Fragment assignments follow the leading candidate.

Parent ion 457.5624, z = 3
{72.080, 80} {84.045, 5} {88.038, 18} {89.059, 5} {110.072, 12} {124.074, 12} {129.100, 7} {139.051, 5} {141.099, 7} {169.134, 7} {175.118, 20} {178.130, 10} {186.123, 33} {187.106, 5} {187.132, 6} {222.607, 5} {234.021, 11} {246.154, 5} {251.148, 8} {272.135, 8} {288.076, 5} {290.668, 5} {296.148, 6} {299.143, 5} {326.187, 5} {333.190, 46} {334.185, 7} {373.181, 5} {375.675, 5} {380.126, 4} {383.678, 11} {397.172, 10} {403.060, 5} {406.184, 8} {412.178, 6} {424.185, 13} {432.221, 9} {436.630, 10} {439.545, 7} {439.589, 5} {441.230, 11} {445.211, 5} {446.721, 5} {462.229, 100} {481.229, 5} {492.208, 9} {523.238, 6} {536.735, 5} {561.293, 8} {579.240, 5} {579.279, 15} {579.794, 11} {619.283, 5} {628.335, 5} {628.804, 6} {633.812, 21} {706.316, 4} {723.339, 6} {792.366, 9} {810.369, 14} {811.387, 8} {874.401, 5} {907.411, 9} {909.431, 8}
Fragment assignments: y1 +R at 175.118, y2 +A at 246.154, y3 +S at 333.190, y4 +E at 462.229, y5 +V at 561.293, y9 at 907.411, y11++ +IH at 579.279, y12++ +V at 628.804, b7 at 723.339, b8 +S at 810.369, b9 +V at 909.431, y4-NH3 at 445.211, y7-H2O++ at 373.181, b6-NH3++ at 296.148, b7-NH3 at 706.316, b8-H2O at 792.366, b8-NH3++ at 397.172, a2 at 186.123, internal SV at 187.106, internal IH at 251.148, imm V at 72.080, imm E-H2O at 84.045, imm D at 88.038, imm H at 110.072
Top hit: NVIHGSDSVESAR
Conf.: 0.99
Modifications: none; Theoretical neutral mass: 1369.6586 Da; Precursor mass error: +4.9 ppm; Matched intensity: 60%; Cleavages seen: 9 of 12; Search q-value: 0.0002; Protein match: Nucleoside diphosphate kinase (L484_001634, W9SL33); Position in protein: 112-124; Observed mass: 1369.665 Da

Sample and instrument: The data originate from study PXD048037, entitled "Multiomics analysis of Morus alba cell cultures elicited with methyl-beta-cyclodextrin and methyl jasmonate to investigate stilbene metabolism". Sample source (organism): Morus alba. Lyophilized cells washed, phenol protein extraction, methanol/ammonium acetate precipitation, trypsin digestion, C18 cleanup; Agilent 1290 UHPLC with AdvanceBio Peptide mapping column, 3-40% ACN gradient, 6550 iFunnel Q-TOF, Auto MS/MS top 20, label-free. Conditions of this sample: material: suspension culture cells; extract: total protein, phenol extraction, tryptic digest; time: 24 h. Digest: trypsin. Fragmentation by CID; spectra measured on 6550 iFunnel Q-TOF LC/MS.